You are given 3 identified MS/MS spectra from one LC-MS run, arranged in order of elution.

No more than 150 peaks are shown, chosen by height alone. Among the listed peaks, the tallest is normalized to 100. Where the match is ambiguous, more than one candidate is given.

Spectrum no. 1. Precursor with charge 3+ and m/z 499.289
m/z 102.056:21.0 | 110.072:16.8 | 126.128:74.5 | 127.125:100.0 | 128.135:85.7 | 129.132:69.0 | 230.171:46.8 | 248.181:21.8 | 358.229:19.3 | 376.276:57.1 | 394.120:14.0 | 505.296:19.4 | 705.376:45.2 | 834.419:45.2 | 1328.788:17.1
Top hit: [TMT6plex]-QFAEEIATK[TMT6plex] picked at isotope +1, 0.99
Matched peaks:
ion	m/z
imm(E)	102.06
reporter	126.13
reporter	127.13
reporter	128.14
reporter	129.13
cleaved tag	230.17
b1	358.23
y1	376.28
b2	505.30
b4	705.38
b5	834.42

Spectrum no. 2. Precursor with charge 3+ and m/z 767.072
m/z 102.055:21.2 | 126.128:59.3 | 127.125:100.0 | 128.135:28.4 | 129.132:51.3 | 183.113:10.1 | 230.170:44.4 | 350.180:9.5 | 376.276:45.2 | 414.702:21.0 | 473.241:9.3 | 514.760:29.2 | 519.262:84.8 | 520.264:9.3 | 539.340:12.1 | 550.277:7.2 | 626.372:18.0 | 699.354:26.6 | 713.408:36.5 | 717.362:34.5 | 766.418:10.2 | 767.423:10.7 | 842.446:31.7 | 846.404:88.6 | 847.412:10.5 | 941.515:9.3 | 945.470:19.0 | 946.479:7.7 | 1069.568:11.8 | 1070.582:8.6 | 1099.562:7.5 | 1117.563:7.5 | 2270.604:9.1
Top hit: [TMT6plex]-SSDPTEVTAIGAVESSYK[TMT6plex], 0.99
Matched peaks:
ion	m/z
imm(E)	102.06
reporter	126.13
reporter	127.13
reporter	128.14
reporter	129.13
cleaved tag	230.17
y1	376.28
b3	519.26
b3 isotope	520.26
y2	539.34
y3	626.37
b5-H2O	699.35
y4	713.41
b5	717.36
y5	842.45
b6	846.40
b6 isotope	847.41
y6	941.52
b7	945.47
b7 isotope	946.48
y8	1069.57
b9	1117.56

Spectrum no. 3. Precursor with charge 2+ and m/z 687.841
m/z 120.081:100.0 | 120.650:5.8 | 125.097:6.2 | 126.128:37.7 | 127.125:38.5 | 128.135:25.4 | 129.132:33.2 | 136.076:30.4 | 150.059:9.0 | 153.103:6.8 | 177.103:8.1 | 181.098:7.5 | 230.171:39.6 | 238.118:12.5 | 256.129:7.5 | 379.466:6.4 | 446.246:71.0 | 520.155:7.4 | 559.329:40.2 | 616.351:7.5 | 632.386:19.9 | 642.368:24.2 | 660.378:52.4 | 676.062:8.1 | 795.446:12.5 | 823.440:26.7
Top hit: [TMT6plex]-TDITYPTGFM, 0.99
Matched peaks:
ion	m/z
imm(F)	120.08
reporter	126.13
reporter	127.13
reporter	128.14
reporter	129.13
imm(Y)	136.08
y1	150.06
cleaved tag	230.17
internal PTG-H2O	238.12
internal PTG	256.13
b2	446.25
b3	559.33
a4	632.39
b4-H2O	642.37
b4	660.38
a5	795.45
b5	823.44

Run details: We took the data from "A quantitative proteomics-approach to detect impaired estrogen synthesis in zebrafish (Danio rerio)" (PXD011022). The sample is from Danio rerio. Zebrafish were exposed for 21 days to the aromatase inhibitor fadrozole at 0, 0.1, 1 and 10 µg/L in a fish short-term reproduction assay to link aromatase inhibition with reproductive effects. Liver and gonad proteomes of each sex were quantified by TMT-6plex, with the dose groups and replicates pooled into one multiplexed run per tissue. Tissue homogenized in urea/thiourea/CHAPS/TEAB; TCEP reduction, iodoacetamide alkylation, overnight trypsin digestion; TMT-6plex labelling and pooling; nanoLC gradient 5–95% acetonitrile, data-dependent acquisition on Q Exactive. Sample conditions: material: liver; time: 21 days exposure. Cleaved with trypsin. Acquired on Q Exactive.